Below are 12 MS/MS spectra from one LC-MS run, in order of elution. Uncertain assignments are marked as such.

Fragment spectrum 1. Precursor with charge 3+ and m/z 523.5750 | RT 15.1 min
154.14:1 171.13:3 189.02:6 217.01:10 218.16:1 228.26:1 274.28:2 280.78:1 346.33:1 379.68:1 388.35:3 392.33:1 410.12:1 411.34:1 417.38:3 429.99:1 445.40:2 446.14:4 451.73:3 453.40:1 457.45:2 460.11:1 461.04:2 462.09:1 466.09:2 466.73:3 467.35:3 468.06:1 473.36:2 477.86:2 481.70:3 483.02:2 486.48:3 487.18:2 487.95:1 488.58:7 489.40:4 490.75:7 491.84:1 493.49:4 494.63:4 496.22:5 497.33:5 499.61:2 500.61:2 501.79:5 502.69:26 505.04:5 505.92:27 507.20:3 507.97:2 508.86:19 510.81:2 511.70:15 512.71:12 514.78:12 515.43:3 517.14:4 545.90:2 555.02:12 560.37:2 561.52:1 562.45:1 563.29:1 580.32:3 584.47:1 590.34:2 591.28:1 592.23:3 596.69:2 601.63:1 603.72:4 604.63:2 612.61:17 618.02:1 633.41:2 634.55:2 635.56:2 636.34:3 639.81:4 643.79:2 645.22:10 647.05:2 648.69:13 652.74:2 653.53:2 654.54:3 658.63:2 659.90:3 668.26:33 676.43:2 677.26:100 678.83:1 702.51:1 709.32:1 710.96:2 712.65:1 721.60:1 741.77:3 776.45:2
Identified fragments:
217.01 b2
417.38 y7 2+
445.40 y3
461.04 b4
555.02 y9 2+
560.37 y4
612.61 y10 2+
668.26 y11-H2O 2+ or y11-NH3 2+
677.26 y11 2+
Top candidate: SEEDM[Oxidation]KGSEDLK[Carbamidomethyl]K
Reliability: weak, 55%
Also possible: SEEDM[Oxidation]KGSED[Carbamidomethyl]LKK (very weak, 15%)
These differ only in where the modification sits.

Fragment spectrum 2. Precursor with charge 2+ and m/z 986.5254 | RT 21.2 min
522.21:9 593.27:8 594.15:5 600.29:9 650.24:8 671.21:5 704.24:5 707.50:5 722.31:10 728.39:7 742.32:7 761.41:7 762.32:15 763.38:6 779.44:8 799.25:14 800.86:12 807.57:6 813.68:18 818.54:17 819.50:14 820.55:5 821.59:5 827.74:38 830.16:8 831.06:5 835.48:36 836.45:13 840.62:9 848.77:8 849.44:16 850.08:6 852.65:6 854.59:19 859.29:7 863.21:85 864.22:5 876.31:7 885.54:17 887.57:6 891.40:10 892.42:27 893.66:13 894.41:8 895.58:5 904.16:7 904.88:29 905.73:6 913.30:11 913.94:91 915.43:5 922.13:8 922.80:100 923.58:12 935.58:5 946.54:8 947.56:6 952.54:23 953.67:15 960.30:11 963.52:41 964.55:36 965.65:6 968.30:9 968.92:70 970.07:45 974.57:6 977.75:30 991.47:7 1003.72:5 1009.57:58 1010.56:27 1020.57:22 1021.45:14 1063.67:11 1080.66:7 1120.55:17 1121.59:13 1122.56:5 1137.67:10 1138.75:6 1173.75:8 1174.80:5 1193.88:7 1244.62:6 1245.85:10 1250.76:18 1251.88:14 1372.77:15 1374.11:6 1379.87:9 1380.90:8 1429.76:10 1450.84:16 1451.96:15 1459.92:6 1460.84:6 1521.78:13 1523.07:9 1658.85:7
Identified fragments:
522.21 b5
593.27 b6
600.29 y5
722.31 b7
728.39 y6
761.41 y14 2+
807.57 a8
818.54 b8-NH3
827.74 b15 2+
830.16 y15 2+
835.48 b8
836.45 b8 iso1
863.21 b16 2+
922.80 y17 2+
935.58 a9
946.54 b9-NH3
947.56 b9-NH3 iso1
963.52 b9
977.75 p-H2O 2+
991.47 y9-H2O
1009.57 y9
1010.56 y9 iso1
1137.67 y10
1138.75 y10 iso1
1173.75 b11
1174.80 b11 iso1
1244.62 b12
1250.76 y11
1251.88 y11 iso1
1372.77 b13
1379.87 y12
1380.90 y12 iso1
1450.84 y13
1451.96 y13 iso1
1459.92 b14
1460.84 b14 iso1
1521.78 y14
1658.85 y15
Top candidate: KGQHAAEIQPLAQSH[Carbamidomethyl]ATK
Reliability: strong, 90%
Theoretical neutral mass: 1971.0286 Da
Species: Mus musculus

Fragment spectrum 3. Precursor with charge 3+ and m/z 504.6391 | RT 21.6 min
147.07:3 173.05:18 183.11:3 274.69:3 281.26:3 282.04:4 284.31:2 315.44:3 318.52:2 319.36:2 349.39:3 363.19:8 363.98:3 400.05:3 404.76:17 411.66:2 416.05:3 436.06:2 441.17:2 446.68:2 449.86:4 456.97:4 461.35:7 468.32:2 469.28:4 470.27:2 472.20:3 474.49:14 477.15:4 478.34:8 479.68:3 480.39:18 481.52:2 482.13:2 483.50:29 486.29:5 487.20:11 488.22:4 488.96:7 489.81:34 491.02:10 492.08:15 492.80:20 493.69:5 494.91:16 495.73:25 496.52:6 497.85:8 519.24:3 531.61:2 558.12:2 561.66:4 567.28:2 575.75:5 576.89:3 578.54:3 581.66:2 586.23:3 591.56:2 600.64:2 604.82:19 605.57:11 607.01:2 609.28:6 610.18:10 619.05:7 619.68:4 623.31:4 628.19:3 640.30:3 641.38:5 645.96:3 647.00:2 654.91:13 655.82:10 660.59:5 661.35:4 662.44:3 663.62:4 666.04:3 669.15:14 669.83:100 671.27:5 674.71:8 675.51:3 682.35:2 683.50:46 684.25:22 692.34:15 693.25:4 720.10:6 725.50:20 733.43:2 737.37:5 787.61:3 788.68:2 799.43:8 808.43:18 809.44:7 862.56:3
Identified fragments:
147.07 y1
363.19 y3
654.91 y11-H2O 2+
683.50 b11 2+
725.50 b5
Top candidate: K[Carbamidomethyl]RLNRPLTLSEK
Reliability: very weak, 35%
Also possible: [Carbamidomethyl]-KRLNRPLTLSEK (very weak, 25%)
These differ only in where the modification sits.

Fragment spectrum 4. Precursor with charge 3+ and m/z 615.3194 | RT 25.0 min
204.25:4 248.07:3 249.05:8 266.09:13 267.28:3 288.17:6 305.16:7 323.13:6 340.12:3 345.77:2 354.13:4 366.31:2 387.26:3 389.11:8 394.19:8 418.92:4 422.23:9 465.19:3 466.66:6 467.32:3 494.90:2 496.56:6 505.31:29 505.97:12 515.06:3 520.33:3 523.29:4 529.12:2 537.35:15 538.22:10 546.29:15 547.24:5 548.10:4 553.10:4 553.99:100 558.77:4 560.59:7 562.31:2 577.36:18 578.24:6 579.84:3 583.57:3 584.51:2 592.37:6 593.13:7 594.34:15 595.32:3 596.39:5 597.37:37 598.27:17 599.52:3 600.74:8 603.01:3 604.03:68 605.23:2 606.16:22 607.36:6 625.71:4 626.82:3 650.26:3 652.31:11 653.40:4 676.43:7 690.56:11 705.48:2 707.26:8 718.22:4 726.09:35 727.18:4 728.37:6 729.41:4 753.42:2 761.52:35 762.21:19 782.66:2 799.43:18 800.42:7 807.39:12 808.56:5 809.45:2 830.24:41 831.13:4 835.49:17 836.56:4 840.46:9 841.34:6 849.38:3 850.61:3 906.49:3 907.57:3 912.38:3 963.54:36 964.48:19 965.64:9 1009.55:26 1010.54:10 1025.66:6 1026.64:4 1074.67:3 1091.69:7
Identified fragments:
323.13 b3
394.19 b4
465.19 b5
505.31 y9 2+
553.99 y15 3+
577.36 b6-NH3
578.24 b6-NH3 iso1
594.34 b6
595.32 b6 iso1
690.56 y12 2+
707.26 b7
726.09 y13 2+
728.37 y6
761.52 y14 2+
799.43 y7
800.42 y7 iso1
830.24 y15 2+
835.49 b8
836.56 b8 iso1
840.46 b16-H2O 2+
1009.55 y9
1010.54 y9 iso1
Top candidate: GQHAAEIQPLAQSH[Carbamidomethyl]ATK
Reliability: moderate, 70%

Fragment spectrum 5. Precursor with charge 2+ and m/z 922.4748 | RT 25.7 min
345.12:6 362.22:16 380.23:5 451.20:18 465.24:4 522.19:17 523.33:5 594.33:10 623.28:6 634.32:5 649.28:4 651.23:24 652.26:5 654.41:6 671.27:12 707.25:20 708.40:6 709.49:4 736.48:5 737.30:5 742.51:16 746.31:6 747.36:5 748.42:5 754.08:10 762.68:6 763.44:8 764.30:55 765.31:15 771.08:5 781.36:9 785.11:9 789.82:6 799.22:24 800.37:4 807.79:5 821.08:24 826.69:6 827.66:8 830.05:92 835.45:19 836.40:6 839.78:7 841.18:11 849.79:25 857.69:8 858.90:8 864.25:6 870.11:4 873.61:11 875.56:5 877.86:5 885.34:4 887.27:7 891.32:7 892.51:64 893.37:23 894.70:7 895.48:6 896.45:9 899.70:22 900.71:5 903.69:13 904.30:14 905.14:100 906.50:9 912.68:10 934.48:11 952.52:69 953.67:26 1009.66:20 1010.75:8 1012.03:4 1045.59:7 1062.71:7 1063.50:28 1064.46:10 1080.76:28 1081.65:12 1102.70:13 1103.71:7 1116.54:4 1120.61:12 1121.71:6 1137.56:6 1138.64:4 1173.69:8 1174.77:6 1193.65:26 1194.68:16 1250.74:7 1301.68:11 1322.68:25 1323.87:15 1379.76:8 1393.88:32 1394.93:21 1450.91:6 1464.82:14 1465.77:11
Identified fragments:
362.22 b3-H2O
380.23 b3
451.20 b4
522.19 b5
523.33 b5 iso1
623.28 a6
634.32 b6-NH3
651.23 b6
652.26 b6 iso1
654.41 y6-NH3
671.27 y6
736.48 a7
742.51 y7
746.31 b7-H2O
764.30 b7
765.31 b7 iso1
830.05 y15 2+
892.51 b8
893.37 b8 iso1
934.48 y9-H2O
952.52 y9
953.67 y9 iso1
1062.71 y10-H2O
1063.50 y10-NH3
1064.46 y10-NH3 iso1
1080.76 y10
1081.65 y10 iso1
1102.70 b10
1103.71 b10 iso1
1173.69 b11
1174.77 b11 iso1
1193.65 y11
1194.68 y11 iso1
1301.68 b12
1322.68 y12
1323.87 y12 iso1
1393.88 y13
1394.93 y13 iso1
1464.82 y14
1465.77 y14 iso1
Top candidate: GQH[Carbamidomethyl]AAEIQPLAQSHATK
Reliability: moderate, 75%

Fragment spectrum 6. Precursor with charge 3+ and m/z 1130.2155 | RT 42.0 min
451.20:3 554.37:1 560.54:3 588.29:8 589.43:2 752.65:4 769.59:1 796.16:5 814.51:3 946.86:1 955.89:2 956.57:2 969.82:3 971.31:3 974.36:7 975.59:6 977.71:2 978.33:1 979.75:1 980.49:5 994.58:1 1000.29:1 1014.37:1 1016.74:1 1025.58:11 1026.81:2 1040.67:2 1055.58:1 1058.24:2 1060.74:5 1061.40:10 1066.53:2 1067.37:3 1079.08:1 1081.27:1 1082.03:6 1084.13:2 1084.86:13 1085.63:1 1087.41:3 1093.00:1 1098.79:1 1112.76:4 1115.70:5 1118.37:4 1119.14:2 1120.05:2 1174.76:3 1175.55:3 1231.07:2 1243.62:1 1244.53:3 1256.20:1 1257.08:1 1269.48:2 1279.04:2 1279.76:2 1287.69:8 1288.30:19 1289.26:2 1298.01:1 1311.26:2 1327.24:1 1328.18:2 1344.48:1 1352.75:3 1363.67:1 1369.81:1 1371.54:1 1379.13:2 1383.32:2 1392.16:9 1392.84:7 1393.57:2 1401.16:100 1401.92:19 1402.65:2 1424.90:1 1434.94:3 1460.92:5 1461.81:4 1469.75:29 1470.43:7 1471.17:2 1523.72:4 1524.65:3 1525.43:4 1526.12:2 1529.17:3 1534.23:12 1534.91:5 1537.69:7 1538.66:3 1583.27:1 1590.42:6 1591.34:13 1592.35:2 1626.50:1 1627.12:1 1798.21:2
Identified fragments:
451.20 b4
588.29 b5
589.43 b5 iso1
796.16 y15 2+
814.51 b7
980.49 y9
1025.58 b28 3+
1067.37 y20 2+
1084.86 y30 3+
1288.30 y24 2+
1352.75 y25 2+
1392.16 y26-H2O 2+
1401.16 y26 2+
1469.75 y27 2+
1534.23 y28 2+
1537.69 b28 2+
Top candidate: HALEHPEPESEQN[Deamidated]GLERPGSGRETPQPIPAQ
Reliability: moderate, 70%
Also possible: HALEHPEPESEQ[Deamidated]NGLERPGSGRETPQPIPAQ (very weak, 15%)
These differ only in where the modification sits.
Species: Mus musculus

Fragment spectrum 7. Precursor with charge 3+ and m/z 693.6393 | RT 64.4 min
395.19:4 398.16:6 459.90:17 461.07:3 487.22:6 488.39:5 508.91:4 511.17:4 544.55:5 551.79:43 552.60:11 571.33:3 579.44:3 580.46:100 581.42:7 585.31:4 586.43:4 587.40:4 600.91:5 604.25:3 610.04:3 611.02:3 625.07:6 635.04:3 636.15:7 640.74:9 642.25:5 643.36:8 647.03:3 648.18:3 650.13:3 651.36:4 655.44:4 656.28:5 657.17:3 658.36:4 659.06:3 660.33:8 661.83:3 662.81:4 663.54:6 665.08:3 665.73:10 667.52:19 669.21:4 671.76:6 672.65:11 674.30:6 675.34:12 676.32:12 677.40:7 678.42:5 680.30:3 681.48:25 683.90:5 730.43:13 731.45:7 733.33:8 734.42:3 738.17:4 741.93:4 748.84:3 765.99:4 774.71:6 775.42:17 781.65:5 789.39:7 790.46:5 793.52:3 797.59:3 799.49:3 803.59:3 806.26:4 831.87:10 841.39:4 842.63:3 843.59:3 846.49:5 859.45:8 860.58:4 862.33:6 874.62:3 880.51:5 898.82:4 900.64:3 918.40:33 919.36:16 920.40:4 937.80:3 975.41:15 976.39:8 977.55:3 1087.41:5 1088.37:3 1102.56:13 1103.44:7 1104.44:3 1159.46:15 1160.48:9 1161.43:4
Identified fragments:
789.39 y8
790.46 y8 iso1
918.40 b8
919.36 b8 iso1
Top candidate: PSGNHFDYWGQGTTHTVSS with an M+1 precursor
Reliability: very weak, 30%

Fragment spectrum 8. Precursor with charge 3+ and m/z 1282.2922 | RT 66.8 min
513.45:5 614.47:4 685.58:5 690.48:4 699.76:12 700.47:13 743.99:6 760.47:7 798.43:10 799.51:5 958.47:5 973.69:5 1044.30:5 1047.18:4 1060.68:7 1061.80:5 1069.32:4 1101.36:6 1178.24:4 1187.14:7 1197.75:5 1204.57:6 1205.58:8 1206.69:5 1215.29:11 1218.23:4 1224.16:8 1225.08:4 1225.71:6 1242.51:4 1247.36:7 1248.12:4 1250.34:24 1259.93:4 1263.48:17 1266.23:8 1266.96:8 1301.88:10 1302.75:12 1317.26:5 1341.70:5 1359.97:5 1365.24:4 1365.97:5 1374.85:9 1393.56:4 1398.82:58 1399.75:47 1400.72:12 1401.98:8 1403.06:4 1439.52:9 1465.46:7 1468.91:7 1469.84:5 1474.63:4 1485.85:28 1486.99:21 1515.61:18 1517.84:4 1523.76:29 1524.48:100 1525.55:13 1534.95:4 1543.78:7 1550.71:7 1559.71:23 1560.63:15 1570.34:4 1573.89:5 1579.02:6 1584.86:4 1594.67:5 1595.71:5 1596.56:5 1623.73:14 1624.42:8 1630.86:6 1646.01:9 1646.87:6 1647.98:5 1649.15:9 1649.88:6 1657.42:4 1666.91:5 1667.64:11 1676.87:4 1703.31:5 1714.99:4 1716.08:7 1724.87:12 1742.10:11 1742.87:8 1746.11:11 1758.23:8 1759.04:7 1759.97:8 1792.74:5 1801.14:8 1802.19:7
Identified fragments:
513.45 y5-H2O
614.47 y6-H2O
699.76 b15 2+
700.47 y15 2+
760.47 y8
798.43 b9
799.51 b9 iso1
1205.58 y13
1206.69 y13 iso1
1302.75 y14
1317.26 y27 2+
1374.85 y28 2+
1524.48 y31 2+
1559.71 y32 2+
1579.02 b33 2+
1623.73 y34 2+
1667.64 y35 2+
1724.87 y36 2+ or b19-NH3
1742.10 b19 or y18-H2O
1758.23 b37 2+
Top candidate: LLAVDSGAAPSDDKGSSAVTNELC[Carbamidomethyl]SPPGSSN[Deamidated]VAGTSLSPK
Reliability: weak, 45%
Also possible: LLAVDSGAAPSDDKGSSAVTN[Deamidated]ELC[Carbamidomethyl]SPPGSSNVAGTSLSPK (very weak, 10%); LLAVDSGAAPSDDKGSSAVTNELC[Carbamidomethyl]SPPGSSNVAGTSLSPK with an M+1 precursor (very weak, 5%)

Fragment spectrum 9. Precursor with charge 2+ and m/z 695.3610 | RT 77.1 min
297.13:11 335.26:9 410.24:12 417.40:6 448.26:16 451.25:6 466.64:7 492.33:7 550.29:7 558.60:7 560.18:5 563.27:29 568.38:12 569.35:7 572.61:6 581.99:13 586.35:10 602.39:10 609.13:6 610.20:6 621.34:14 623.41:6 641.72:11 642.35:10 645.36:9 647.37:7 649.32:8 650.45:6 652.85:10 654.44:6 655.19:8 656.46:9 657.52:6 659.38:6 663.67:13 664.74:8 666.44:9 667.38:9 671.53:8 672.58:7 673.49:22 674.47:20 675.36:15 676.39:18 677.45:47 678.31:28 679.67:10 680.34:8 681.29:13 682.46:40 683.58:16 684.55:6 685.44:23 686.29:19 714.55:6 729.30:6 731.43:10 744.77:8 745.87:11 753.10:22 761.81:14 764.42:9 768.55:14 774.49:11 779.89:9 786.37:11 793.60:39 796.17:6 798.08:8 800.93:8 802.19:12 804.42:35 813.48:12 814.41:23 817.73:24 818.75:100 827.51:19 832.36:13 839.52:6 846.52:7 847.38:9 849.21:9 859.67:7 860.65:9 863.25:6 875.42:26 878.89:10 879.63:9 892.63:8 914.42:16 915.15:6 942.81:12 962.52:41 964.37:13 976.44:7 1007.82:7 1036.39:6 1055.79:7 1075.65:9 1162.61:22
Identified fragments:
297.13 b3-H2O
335.26 y2
410.24 b4-H2O
448.26 y3
563.27 y4
568.38 b6-H2O
581.99 y10 2+
586.35 b6
786.37 y6-H2O
804.42 y6
827.51 b8
875.42 y7
962.52 y8
1075.65 y9
1162.61 y10
Top candidate: [Carbamidomethyl]-GLSLSALQDLC[Carbamidomethyl]R
Reliability: weak, 60%

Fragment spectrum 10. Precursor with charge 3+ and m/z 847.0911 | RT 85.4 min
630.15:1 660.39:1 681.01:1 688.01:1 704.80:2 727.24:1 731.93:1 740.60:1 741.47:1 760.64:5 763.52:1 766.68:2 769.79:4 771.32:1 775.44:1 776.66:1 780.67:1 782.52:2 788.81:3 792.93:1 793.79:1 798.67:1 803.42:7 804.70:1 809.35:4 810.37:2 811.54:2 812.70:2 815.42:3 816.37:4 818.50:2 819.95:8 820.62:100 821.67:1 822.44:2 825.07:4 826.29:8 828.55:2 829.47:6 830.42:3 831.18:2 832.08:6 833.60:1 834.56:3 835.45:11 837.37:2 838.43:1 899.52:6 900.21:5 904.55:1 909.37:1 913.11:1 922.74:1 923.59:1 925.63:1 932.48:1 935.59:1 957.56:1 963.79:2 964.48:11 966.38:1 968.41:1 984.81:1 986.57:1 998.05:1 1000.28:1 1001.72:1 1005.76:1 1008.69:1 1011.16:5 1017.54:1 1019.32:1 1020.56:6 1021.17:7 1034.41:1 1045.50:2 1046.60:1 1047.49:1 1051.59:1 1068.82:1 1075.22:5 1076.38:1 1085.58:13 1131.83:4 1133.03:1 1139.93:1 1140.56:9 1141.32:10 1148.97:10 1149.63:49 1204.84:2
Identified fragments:
769.79 y12 2+
826.29 y13 2+
900.21 y14 2+
964.48 y15 2+
1011.16 b16 2+
1021.17 y16 2+
1085.58 y17 2+
1140.56 y18-H2O 2+
1149.63 y18 2+
Top candidate: LQQELEFLEVQ[Deamidated]EEYIKDEQK
Reliability: moderate, 70%
Also possible: LQQELEFLEVQEEYIKDEQK with an M+1 precursor (very weak, 5%)
Deamidation and a 13C precursor both add about 1 Da.

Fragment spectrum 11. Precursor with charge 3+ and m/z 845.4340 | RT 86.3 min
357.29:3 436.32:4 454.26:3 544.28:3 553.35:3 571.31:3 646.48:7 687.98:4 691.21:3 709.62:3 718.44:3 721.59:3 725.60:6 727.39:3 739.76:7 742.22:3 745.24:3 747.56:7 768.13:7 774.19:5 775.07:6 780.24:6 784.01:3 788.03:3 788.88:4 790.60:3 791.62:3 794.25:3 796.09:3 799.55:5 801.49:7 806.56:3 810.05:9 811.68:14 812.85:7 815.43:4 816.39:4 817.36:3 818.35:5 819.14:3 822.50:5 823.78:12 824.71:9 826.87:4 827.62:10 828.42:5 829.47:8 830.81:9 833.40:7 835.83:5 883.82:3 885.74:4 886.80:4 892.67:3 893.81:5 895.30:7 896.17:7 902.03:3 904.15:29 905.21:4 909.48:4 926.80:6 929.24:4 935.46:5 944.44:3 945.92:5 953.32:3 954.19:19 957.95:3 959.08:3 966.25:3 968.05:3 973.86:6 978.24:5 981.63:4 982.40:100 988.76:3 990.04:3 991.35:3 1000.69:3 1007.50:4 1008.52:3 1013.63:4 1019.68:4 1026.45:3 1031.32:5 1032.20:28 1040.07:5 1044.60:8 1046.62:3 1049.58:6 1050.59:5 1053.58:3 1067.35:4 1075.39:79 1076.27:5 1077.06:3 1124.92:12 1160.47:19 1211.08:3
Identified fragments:
571.31 b6
727.39 b8
811.68 y14 2+
827.62 a9
904.15 y16 2+
954.19 y17 2+
982.40 y18 2+
1032.20 y19 2+
1049.58 y9
1075.39 y20 2+
1124.92 y21 2+
1160.47 y22 2+
Top candidate: LTAVSVGVQGSGWGWLGFN[Deamidated]KEQGR
Reliability: weak, 50%
Also possible: LTAVSVGVQGSGWGWLGFNKEQ[Deamidated]GR (weak, 40%)
These differ only in where the modification sits.
Species: Mus musculus

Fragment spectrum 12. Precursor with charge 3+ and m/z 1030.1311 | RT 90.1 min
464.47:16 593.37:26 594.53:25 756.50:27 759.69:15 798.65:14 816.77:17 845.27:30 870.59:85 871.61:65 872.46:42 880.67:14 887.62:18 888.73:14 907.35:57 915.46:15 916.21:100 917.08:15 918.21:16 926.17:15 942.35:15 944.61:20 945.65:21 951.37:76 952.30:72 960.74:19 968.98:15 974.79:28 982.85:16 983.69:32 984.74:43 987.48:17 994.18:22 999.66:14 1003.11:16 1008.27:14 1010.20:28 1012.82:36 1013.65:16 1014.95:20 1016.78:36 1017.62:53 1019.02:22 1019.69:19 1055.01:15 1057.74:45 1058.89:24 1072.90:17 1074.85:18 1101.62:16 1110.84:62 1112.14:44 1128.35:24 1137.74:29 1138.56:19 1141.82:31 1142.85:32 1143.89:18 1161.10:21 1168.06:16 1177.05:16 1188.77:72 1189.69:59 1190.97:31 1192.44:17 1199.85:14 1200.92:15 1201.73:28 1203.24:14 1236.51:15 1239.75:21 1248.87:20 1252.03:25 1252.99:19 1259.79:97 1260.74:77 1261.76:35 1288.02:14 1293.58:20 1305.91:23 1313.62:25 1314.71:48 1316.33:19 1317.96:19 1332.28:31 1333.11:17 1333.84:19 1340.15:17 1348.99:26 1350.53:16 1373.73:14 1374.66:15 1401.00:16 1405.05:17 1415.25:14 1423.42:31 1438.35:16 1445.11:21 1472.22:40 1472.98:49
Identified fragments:
464.47 y4
593.37 y5
756.50 y6
870.59 y7
907.35 y16 2+
916.21 y24 3+
944.61 b8
983.69 y8
1016.78 y18 2+
1057.74 b9
1058.89 b9 iso1
1201.73 y21 2+
1248.87 b22 2+
1314.71 y11
1348.99 b24 2+
Top candidate: LTEDEVEKLM[Oxidation]AGQ[Ammonia-loss]EDSNGC[Carbamidomethyl]INYEAFVK
Reliability: weak, 55%
Also possible: LTEDEVEKLM[Oxidation]AGQEDSN[Ammonia-loss]GC[Carbamidomethyl]INYEAFVK (very weak, 10%)
These differ only in where the modification sits.

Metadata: The sample derives from Mus musculus. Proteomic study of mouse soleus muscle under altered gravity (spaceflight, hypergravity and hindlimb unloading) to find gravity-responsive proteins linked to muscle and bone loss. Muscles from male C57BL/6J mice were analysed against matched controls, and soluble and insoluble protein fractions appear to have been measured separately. Proteins were digested with trypsin. Instrument: LTQ Orbitrap Elite (fragmentation by CID). Low-resolution MS/MS; allow 0.5 m/z on fragment masses.